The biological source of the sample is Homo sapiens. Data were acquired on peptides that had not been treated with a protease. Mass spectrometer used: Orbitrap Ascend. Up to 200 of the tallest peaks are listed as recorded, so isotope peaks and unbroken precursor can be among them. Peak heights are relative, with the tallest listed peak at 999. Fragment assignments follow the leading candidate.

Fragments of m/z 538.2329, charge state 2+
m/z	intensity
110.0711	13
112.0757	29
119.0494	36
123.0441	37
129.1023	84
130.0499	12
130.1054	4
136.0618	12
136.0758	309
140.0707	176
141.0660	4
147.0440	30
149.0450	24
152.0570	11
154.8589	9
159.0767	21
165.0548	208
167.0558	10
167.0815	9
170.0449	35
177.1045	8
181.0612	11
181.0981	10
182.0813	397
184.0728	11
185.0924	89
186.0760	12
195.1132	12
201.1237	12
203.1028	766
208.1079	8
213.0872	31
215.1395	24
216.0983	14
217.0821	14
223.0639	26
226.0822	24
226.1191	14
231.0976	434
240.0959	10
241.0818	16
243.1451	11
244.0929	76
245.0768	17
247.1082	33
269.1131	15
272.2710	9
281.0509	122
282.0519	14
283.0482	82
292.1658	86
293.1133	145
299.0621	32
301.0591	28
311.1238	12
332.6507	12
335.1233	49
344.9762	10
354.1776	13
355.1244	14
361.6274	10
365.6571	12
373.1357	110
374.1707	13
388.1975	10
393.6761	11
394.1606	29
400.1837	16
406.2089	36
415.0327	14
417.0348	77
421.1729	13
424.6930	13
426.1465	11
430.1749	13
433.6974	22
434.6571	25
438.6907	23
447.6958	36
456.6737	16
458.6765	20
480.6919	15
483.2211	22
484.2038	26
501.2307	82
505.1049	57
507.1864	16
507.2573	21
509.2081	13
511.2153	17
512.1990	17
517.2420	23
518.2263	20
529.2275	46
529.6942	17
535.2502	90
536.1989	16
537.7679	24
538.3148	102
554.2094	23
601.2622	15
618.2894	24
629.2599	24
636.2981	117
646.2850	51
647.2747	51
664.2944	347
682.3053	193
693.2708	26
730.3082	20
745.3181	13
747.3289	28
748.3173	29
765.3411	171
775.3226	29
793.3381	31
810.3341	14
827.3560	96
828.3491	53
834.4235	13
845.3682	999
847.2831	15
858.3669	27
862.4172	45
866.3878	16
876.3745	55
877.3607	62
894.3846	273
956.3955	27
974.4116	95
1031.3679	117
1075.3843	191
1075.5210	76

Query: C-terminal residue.
Residue: tyrosine (Y).

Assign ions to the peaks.
immonium Y 136.0758 | y1 182.0813 | a2 203.1028 | b2-H2O 213.0872 | NE-CO internal 216.0983 | NE-H2O internal 226.0822 | b2 231.0976 | KN internal 243.1451 | NE internal 244.0929 | YK internal 292.1658 | y2-H2O 293.1133 | y2 311.1238 | y5-H2O²⁺ 332.6507 | NEE-H2O internal 355.1244 | NEE internal 373.1357 | b6-H2O²⁺ 374.1707 | b3 394.1606 | YKN internal 406.2089 | b7-H2O²⁺ 438.6907 | b7²⁺ 447.6958 | KNEE internal 501.2307 | parent-H2O²⁺ 529.2275 | EYKN internal 535.2502 | y4-H2O 536.1989 | y4 554.2094 | b5-H2O 618.2894 | b5 636.2981 | y5-H2O 664.2944 | y5 682.3053 | b6-H2O 747.3289 | b6-NH3 748.3173 | b6 765.3411 | y6-H2O 827.3560 | y6-NH3 828.3491 | y6 845.3682 | a7 866.3878 | b7-H2O 876.3745 | b7-NH3 877.3607 | b7 894.3846 | y7-H2O 956.3955 | y7 974.4116

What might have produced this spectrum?
TEYKNEEY
Chance of being right: 99%

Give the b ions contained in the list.
b2, b3, b5, b6 and b7.

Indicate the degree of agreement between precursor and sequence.
m/z (calc) = 538.2326; error = +0.6 ppm.

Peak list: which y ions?
y1, y2, y4, y5, y6 and y7.